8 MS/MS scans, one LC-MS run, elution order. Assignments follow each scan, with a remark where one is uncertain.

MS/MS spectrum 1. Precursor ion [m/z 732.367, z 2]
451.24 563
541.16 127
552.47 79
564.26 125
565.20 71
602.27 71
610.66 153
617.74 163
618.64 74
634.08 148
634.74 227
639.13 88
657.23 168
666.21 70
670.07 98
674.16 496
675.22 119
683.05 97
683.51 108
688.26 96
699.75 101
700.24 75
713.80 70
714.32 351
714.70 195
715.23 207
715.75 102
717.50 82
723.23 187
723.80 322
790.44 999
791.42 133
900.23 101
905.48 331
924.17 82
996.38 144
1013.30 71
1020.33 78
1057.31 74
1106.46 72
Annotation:
m/z 451.24: y1+
m/z 564.26: y2+
m/z 790.44: y4+
m/z 905.48: y5+
m/z 1106.46: y7+
m/z 610.66: y8++
m/z 674.16: b6+
m/z 900.23: b8+
m/z 1013.30: b9+
m/z 666.21: y9-H2O++
m/z 541.16: b5-H2O+
m/z 657.23: b6-NH3+
m/z 996.38: b9-NH3+
m/z 723.23: precursor-H2O++
m/z 675.22: b6+ isotope
m/z 791.42: y4+ isotope
Call: NENSNDPELK[TMTpro]
Certainty: 0.99
Other contenders: none in contention

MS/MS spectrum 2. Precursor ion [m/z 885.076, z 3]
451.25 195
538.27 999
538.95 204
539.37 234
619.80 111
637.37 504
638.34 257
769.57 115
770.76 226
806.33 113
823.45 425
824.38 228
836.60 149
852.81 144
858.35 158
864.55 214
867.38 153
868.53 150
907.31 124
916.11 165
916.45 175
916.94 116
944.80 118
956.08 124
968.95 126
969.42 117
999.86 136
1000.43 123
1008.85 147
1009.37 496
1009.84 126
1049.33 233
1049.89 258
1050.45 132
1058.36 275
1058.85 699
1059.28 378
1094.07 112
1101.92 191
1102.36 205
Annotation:
m/z 451.25: y1+
m/z 538.27: y2+
m/z 637.37: y3+
m/z 823.45: y5+
m/z 619.80: y10++
m/z 968.95: y17++
m/z 916.11: b19++
m/z 944.80: b20++
m/z 1009.37: b21++
m/z 1058.85: b22++
m/z 1102.36: b23++
m/z 999.86: b21-H2O++
m/z 638.34: y3+ isotope
m/z 824.38: y5+ isotope
Call: DQGDGEDSRSPEAATEGGAGEVSK[TMTpro]
Certainty: 0.90
Other contenders: none in contention

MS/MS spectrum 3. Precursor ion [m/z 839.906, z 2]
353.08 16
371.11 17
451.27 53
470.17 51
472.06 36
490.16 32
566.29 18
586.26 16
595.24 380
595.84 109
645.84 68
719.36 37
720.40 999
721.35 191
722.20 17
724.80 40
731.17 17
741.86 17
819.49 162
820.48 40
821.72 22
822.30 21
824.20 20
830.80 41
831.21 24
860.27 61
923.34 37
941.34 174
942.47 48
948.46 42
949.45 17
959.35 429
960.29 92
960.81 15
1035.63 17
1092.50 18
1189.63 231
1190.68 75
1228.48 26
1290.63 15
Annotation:
m/z 451.27: y1+
m/z 566.29: y2+
m/z 720.40: y4+
m/z 819.49: y5+
m/z 948.46: y6+
m/z 1189.63: y9+
m/z 595.24: y9++
m/z 645.84: y10++
m/z 490.16: b5+
m/z 860.27: b9+
m/z 959.35: b10+
m/z 1228.48: b13+
m/z 371.11: b4-H2O+
m/z 472.06: b5-H2O+
m/z 941.34: b10-H2O+
m/z 830.80: precursor-H2O++
m/z 721.35: y4+ isotope
m/z 820.48: y5+ isotope
m/z 942.47: b10-H2O+ isotope
m/z 949.45: y6+ isotope
m/z 960.29: b10+ isotope
m/z 1190.68: y9+ isotope
Call: SGDETPGSEVPGDK[TMTpro]
Certainty: 0.99
Other contenders: none in contention

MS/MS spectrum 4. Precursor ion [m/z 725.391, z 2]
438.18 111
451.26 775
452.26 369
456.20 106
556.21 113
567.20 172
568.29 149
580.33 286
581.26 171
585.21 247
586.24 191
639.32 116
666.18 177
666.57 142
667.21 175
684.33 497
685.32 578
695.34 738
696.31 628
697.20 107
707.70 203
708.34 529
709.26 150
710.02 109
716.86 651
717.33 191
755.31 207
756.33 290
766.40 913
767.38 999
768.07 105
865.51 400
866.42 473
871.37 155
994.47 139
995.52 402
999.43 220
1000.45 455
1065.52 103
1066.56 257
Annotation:
m/z 451.26: y1+
m/z 580.33: y2+
m/z 695.34: y3+
m/z 766.40: y4+
m/z 865.51: y5+
m/z 994.47: y6+
m/z 1065.52: y7+
m/z 456.20: b5+
m/z 585.21: b6+
m/z 684.33: b7+
m/z 755.31: b8+
m/z 999.43: b10+
m/z 438.18: b5-H2O+
m/z 567.20: b6-H2O+
Call: EAALAEVADEK[TMTpro]
Certainty: 0.99
Other contenders: none in contention

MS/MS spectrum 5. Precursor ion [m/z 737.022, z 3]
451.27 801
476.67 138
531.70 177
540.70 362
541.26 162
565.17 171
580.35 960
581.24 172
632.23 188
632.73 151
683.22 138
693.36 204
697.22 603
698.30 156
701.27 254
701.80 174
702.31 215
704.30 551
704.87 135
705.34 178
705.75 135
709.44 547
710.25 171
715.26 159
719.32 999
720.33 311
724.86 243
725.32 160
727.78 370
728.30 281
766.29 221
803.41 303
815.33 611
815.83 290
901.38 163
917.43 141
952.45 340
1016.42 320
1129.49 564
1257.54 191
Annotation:
m/z 451.27: y1+
m/z 580.35: y2+
m/z 709.44: y3+
m/z 952.45: y5+
m/z 476.67: y5++
m/z 540.70: y6++
m/z 715.26: b3+
m/z 901.38: b5+
m/z 1016.42: b6+
m/z 1129.49: b7+
m/z 565.17: b7++
m/z 1257.54: b8+
m/z 815.33: b11++
m/z 697.22: b3-H2O+
m/z 803.41: b5-H3PO4+
m/z 701.80: b10-H3PO4++
m/z 766.29: b11-H3PO4++
m/z 581.24: y2+ isotope
m/z 698.30: b3-H2O+ isotope
m/z 710.25: y3+ isotope
Call: [TMTpro]-S[Phospho]NESVDIQDQEEK[TMTpro]
Certainty: 0.70
Other contenders: [TMTpro]-SNES[Phospho]VDIQDQEEK[TMTpro], 0.20

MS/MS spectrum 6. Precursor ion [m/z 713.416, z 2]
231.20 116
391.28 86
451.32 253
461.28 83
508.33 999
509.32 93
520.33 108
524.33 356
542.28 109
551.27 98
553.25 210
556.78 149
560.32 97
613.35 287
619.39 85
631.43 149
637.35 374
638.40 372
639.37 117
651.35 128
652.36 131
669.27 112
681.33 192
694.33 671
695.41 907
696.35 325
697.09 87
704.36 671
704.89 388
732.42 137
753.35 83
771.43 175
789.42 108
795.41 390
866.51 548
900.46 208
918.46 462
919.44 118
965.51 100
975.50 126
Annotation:
m/z 451.32: y1+
m/z 508.33: y2+
m/z 637.35: y3+
m/z 694.33: y4+
m/z 795.41: y5+
m/z 866.51: y6+
m/z 965.51: y7+
m/z 556.78: y8++
m/z 461.28: b4+
m/z 560.32: b5+
m/z 631.43: b6+
m/z 732.42: b7+
m/z 789.42: b8+
m/z 918.46: b9+
m/z 975.50: b10+
m/z 619.39: y3-H2O+
m/z 542.28: b5-H2O+
m/z 771.43: b8-H2O+
m/z 900.46: b9-H2O+
m/z 613.35: b6-H2O+ or y9++
m/z 704.36: precursor-H2O++
m/z 509.32: y2+ isotope
m/z 919.44: b9+ isotope
Call: TVIFVATGEGK[TMTpro]
Certainty: 0.99
Other contenders: none in contention

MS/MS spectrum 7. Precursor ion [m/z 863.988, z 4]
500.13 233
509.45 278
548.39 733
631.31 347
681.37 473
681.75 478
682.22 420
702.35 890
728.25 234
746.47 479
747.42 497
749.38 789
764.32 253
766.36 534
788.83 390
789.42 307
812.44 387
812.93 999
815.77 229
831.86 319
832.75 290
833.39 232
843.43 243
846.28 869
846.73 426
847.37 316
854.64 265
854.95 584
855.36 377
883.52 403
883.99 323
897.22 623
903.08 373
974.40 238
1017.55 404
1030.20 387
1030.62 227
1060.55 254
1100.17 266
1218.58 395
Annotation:
m/z 548.39: y2+
m/z 746.47: y4+
m/z 833.39: y5+
m/z 1017.55: y7+
m/z 509.45: y7++
m/z 681.75: y11++
m/z 1060.55: y15++
m/z 883.52: b8++
m/z 1218.58: b15++
m/z 903.08: b18+++
Call: [TMTpro]-K[TMTpro]FSGFSAK[TMTpro]PNNSGEAPSSPTPK[TMTpro] with an M+1 precursor
Certainty: 0.80
Other contenders: none in contention

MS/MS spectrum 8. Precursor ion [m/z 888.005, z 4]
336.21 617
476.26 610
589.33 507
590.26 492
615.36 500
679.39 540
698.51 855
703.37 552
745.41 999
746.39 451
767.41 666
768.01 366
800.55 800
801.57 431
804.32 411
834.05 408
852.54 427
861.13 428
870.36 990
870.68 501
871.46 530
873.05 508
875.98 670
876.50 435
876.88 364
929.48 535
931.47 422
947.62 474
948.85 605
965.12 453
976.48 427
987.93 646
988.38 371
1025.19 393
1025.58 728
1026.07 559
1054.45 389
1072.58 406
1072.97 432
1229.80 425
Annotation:
m/z 476.26: y4+
m/z 589.33: y5+
m/z 745.41: y7+
m/z 947.62: y9+
m/z 861.13: y16++
m/z 679.39: b6+
m/z 767.41: b11++
m/z 1072.58: b17++
m/z 703.37: y13++ or b10++
m/z 746.39: y7+ isotope
Call: VVYIFGPPVK[TMTpro]EPPTDVTPTFLTTGVLSTLR
Certainty: 0.90
Other contenders: none in contention

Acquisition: Species of origin: Homo sapiens. Sample conditions: strain: Ramos; material: cells; extract: streptavidin enrichment of probe-labelled proteins (protein-directed ABPP); method: TMT multiplex, MS3, Orbitrap; multiplexed conditions: DMSO or competitors FWG-1A, FWG-1B, FWG-2A, FWG-2B (50 µM, 3 h) followed by alkyne probes FWG-3A, FWG-3B, FWG-4A, FWG-4B (10 µM, 1 h); fraction: 01. Proteolysis: trypsin. For these spectra the fragmentation method was CID. The fragment scans are low resolution (about ±0.5 m/z).